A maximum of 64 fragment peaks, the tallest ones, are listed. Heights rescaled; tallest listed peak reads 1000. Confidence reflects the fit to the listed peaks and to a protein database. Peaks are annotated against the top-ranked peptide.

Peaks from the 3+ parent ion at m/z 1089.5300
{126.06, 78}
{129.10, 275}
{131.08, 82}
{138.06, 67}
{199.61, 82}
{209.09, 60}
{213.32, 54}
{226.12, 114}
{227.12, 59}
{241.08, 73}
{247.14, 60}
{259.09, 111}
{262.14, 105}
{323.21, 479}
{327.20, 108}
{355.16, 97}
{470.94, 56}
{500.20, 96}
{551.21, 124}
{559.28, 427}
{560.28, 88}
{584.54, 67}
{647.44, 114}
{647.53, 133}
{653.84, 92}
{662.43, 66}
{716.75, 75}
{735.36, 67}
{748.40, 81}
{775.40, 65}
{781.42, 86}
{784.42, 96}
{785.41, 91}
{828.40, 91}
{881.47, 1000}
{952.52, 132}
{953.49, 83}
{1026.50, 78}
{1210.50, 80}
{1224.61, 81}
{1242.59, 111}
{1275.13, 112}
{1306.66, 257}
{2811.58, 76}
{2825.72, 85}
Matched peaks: y2 at 262.14, y5 at 559.28, y7 at 784.42, y8 at 881.47, y9 at 952.52, y12 at 1306.66, y12^2 at 653.84, b2 at 259.09, y1-18 at 129.10, b2-18 at 241.08, b5-18 at 500.20, b10-18 at 1026.50, b12-18 at 1224.61, b17-17^2 at 828.40, int(PQ) at 226.12, int(PPK) at 323.21, int(PTK) at 327.20, int(EPQ) at 355.16
Candidate: EEASTSLPTKPTQGASSASEPQEAPPKPAEDK as its M+1 isotope (prob. 0.60) / another sequence or form (prob. 0.40)
Precursor neutral mass: 3265.568 Da (M+1 peak)

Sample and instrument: Sample species: Homo sapiens. The sample: material: ejaculated spermatozoa. The protease used was trypsin. Ion dissociation was performed by HCD.